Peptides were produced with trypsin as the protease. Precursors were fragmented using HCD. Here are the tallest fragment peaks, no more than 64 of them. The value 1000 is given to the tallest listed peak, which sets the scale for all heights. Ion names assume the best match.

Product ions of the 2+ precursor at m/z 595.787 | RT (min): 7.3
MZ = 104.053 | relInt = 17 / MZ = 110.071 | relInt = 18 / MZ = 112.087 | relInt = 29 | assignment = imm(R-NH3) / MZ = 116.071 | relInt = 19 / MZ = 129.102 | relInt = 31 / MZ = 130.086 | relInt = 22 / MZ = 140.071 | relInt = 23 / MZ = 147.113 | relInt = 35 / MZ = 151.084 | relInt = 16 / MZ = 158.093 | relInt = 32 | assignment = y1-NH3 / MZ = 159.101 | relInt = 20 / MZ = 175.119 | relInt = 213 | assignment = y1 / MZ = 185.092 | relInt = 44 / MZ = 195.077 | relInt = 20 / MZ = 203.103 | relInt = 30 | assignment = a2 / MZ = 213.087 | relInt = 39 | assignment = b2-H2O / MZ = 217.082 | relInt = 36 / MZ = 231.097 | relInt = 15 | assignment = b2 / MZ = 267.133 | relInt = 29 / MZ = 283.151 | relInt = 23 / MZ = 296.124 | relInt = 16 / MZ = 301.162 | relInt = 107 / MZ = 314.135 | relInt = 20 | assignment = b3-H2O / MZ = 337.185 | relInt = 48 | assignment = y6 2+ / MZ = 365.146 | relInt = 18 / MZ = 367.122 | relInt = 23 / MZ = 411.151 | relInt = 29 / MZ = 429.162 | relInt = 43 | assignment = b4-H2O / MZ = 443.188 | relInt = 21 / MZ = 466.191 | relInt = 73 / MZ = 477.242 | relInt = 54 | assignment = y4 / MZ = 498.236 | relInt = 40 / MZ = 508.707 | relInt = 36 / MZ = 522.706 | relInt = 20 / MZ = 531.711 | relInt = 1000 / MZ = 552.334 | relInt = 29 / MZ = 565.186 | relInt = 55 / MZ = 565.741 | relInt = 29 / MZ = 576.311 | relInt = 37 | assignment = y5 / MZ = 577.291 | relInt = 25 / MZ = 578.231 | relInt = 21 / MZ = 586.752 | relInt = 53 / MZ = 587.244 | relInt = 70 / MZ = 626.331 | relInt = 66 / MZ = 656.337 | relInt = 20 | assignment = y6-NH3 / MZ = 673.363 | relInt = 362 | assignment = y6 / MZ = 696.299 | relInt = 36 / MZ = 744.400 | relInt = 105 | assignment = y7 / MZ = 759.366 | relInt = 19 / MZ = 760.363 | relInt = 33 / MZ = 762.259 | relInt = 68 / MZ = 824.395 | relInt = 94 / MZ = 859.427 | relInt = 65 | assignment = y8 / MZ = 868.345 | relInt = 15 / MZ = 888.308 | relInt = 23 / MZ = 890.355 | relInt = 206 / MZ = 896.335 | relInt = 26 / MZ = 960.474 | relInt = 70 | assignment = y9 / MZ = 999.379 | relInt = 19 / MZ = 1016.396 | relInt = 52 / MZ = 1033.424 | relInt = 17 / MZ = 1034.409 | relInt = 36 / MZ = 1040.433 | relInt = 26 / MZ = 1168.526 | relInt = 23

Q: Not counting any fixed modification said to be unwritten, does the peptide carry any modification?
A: None.

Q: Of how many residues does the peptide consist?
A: The peptide is 11 residues long.

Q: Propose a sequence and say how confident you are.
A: ETTDAPVTNSR
Confidence: near certain, 99%
Next best: n/a

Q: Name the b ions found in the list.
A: b2.